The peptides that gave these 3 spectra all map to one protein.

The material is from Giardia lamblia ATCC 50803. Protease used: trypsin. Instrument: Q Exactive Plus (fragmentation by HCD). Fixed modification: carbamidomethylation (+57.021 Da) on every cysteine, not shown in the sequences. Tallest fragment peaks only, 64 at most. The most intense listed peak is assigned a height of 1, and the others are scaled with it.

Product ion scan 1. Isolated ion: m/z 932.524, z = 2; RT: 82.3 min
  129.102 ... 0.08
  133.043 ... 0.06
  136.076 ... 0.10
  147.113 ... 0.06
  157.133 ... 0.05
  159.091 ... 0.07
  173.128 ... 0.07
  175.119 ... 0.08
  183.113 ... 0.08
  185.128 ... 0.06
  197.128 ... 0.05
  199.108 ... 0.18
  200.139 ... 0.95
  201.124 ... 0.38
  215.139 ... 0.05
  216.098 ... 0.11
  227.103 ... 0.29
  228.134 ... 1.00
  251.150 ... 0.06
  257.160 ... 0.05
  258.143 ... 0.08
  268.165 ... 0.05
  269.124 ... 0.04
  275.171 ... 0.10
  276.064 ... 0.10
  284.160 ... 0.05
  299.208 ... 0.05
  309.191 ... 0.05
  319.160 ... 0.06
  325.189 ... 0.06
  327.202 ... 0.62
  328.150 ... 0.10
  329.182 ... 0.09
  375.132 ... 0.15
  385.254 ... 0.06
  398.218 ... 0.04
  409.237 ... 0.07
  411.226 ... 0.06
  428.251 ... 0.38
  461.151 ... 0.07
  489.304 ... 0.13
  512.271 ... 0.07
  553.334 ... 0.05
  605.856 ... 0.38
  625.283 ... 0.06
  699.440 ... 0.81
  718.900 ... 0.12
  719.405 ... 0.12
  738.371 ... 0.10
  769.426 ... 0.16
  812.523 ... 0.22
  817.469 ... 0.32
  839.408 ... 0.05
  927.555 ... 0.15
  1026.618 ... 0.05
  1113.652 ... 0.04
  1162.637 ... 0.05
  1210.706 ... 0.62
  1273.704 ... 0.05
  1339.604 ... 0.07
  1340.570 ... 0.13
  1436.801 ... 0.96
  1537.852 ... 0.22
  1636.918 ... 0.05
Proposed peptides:
1) NIVTPEPSVDIPITIQK (confidence 0.99)
Fragment assignments: y1 +K 147.113, y2 +Q 275.171, y4 +TI 489.304, y6 +PI 699.440, y7 +I 812.523, y8 +D 927.555, y9 +V 1026.618, y10 +S 1113.652, y11 +P 1210.706, y11^2+ 605.856, y13 +PE 1436.801, y13^2+ 718.900, y14 +T 1537.852, y14^2+ 769.426, y15 +V 1636.918, b2 +NI 228.134, b3 +V 327.202, b4 +T 428.251, y1-H2O 129.102, y2-H2O 257.160, y2-NH3 258.143, b3-H2O 309.191, b4-NH3 411.226, a2 200.139, a3 299.208, int(VT-CO) 173.128, int(VT-H2O) 183.113, int(IT-H2O) 197.128, int(TP) 199.108, int(VT) 201.124, int(IT) 215.139, int(PE) 227.103, int(PSV) 284.160, int(TPE) 328.150, int(PSVDI) 512.271, int(PITIQ) 553.334, int(PEPSVD) 625.283, y13^2+ M+1 719.405

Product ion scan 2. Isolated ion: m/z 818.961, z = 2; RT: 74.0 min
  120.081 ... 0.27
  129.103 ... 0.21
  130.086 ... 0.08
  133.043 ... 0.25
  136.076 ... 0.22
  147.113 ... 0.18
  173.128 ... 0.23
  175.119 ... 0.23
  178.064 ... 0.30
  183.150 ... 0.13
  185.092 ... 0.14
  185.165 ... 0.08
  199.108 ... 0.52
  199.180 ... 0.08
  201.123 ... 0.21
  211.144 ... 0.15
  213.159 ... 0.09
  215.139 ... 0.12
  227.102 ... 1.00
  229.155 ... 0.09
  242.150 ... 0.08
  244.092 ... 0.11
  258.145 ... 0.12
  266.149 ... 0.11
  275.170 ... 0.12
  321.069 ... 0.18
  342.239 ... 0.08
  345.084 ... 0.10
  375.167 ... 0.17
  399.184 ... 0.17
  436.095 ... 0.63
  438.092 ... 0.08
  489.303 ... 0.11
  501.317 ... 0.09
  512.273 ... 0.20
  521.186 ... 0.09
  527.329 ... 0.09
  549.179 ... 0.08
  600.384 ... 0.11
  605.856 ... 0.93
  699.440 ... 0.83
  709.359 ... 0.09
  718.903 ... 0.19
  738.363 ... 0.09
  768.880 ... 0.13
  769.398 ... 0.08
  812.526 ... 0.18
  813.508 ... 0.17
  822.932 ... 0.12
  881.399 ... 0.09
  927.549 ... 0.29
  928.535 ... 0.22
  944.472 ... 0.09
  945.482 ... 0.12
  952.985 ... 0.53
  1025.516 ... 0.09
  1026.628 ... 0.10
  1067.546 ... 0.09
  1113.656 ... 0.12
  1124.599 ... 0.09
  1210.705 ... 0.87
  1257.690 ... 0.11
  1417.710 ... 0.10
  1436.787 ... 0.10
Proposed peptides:
1) VTPEPSVDIPITIQK (confidence 0.99)
Fragment assignments: y1 +K 147.113, y2 +Q 275.170, y4 +TI 489.303, y6 +PI 699.440, y7 +I 812.526, y8 +D 927.549, y9 +V 1026.628, y10 +S 1113.656, y11 +P 1210.705, y11^2+ 605.856, y13 +PE 1436.787, y13^2+ 718.903, b2 +VT 201.123, y1-H2O 129.103, y1-NH3 130.086, y2-NH3 258.145, a2 173.128, int(PSVD) 399.184, int(PSVDI) 512.273

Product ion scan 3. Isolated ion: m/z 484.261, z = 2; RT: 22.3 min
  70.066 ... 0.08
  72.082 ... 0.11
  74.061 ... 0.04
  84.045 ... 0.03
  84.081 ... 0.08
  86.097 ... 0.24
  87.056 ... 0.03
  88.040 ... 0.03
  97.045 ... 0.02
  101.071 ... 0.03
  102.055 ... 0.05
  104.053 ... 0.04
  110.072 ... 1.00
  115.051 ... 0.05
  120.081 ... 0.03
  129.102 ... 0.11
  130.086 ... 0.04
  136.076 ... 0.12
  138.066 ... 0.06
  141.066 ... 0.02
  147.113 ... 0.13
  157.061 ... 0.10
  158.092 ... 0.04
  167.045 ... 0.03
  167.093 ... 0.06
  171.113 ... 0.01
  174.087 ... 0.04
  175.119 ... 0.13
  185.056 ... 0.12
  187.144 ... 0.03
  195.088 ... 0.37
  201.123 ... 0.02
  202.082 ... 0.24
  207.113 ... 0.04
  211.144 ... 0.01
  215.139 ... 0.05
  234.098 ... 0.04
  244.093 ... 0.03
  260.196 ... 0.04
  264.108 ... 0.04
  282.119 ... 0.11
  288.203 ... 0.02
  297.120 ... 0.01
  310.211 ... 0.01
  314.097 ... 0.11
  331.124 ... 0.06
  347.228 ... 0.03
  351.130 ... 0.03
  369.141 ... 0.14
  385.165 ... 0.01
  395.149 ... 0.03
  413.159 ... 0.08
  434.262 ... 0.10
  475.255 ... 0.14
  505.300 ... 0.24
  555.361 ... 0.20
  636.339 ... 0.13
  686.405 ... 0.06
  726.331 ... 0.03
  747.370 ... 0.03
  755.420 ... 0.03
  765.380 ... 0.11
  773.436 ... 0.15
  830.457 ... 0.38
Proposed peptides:
1) HGSMPIVAR (confidence 0.99)
Fragment assignments: y1 +R 175.119, y5 555.361, y6 +M 686.405, y7 +S 773.436, y8 +G 830.457, b2 +HG 195.088, b3 +S 282.119, b4 +M 413.159, y1-NH3 158.092, y7-H2O 755.420, b3-H2O 264.108, b4-H2O 395.149, a2 167.093, a4 385.165, precursor-H2O^2+ 475.255, int(VA) 171.113, int(PI) 211.144, int(PIV) 310.211, immonium P 70.066, immonium V 72.082, immonium L/I 86.097, immonium M 104.053, immonium H 110.072

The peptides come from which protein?
C4 group specific protein (GL50803_0013747, A8BTP1, Giardia intestinalis).

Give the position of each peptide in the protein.
HGSMPIVAR (112-120), NIVTPEPSVDIPITIQK (182-198), VTPEPSVDIPITIQK (184-198).

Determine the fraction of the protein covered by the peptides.
13% coverage, from 26 of 198 residues.